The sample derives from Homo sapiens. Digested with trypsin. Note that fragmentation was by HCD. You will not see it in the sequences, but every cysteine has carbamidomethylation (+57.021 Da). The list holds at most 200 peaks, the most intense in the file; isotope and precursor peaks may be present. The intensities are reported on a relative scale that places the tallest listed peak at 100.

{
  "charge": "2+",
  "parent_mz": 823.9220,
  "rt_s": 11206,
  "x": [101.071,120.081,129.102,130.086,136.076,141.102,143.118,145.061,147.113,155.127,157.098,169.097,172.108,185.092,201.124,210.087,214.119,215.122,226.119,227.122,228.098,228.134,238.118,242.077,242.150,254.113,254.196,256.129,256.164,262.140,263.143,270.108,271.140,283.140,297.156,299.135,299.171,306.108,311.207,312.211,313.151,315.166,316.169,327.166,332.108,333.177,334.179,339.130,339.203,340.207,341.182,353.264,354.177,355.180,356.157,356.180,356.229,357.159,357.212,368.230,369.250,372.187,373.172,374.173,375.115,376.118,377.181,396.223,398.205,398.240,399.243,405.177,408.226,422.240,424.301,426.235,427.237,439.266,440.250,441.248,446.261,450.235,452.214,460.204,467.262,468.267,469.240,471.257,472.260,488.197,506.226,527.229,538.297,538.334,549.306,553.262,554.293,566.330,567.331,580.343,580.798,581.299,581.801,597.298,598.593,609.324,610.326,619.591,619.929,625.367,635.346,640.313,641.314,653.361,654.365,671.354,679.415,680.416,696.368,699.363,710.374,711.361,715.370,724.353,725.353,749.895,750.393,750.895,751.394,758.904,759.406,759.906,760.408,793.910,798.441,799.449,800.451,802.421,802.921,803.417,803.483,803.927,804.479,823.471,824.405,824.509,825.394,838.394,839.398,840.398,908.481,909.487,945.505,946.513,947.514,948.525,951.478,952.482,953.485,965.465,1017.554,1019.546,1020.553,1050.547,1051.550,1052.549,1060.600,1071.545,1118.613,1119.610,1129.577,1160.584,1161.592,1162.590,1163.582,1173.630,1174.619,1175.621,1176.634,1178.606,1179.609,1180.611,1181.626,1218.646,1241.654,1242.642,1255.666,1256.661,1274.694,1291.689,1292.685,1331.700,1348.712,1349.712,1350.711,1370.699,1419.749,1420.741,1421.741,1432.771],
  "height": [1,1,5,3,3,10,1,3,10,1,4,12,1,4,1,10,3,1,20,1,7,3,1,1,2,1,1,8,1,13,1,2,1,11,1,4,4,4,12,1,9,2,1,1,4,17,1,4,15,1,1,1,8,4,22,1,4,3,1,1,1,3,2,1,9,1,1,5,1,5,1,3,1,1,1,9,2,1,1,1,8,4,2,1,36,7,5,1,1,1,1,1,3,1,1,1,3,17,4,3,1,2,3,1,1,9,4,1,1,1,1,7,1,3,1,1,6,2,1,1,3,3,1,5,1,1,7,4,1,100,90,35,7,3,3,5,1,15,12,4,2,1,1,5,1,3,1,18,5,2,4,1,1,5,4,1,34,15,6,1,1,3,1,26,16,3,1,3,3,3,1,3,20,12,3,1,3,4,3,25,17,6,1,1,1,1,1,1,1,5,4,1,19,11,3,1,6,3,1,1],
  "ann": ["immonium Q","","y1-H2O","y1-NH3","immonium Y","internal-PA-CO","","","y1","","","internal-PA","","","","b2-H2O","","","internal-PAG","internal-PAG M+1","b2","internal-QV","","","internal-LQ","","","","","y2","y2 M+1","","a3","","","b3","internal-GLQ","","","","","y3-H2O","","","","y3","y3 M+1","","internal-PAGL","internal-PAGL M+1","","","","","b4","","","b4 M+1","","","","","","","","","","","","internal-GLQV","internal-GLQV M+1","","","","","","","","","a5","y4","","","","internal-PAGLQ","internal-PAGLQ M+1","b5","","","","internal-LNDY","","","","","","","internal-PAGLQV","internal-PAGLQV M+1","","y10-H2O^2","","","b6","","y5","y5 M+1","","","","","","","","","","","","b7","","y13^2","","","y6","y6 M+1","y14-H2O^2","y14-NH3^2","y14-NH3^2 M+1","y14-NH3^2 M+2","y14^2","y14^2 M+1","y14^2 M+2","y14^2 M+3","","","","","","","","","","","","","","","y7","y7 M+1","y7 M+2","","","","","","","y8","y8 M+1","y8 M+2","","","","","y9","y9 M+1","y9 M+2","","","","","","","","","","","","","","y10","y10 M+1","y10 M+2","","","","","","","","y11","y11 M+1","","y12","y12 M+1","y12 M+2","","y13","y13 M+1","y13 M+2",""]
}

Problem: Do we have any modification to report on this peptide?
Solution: Yep: carbamylation on the N-terminus.

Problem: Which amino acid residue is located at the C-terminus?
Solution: Lysine, i.e. K.

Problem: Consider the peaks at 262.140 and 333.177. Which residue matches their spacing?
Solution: Gap: 71.037 | Match: alanine (A) | Residue mass: 71.037

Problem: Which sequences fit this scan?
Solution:
#1 (carb)-SPAGLQVLNDYLADK (0.99)

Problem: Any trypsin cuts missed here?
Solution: None.

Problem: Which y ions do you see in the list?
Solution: y1, y2, y3, y4, y5, y6, y7, y8, y9, y10, y11, y12, y13 and y14.

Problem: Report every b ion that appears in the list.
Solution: b2, b3, b4, b5, b6 and b7.